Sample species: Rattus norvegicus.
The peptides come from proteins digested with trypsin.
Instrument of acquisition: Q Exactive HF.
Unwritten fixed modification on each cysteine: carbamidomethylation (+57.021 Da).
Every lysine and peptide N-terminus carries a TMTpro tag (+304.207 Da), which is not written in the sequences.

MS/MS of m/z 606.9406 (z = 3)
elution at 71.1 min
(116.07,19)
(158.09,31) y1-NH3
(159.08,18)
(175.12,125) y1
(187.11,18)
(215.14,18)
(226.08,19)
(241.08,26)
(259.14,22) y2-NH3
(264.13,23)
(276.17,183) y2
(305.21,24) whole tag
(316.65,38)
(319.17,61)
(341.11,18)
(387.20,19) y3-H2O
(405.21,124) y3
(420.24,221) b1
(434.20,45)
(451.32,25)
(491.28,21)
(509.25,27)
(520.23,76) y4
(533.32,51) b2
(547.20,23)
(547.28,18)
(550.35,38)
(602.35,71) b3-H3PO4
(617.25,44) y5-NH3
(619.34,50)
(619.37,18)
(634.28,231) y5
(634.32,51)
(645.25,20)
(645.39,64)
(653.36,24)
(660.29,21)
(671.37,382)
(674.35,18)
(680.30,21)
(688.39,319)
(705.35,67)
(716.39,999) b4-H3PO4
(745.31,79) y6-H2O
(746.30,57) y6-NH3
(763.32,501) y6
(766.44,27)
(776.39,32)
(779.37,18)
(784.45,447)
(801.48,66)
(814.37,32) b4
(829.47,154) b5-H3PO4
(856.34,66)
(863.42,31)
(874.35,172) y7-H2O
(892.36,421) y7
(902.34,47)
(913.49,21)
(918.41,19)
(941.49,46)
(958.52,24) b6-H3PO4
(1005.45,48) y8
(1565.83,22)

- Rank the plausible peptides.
  1. DIS(ph)NLEENDETR (confidence 0.99)

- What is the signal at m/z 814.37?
  m/z 814.37 is assigned as b4, that is, the first 4 residues (DISN), charge 1+.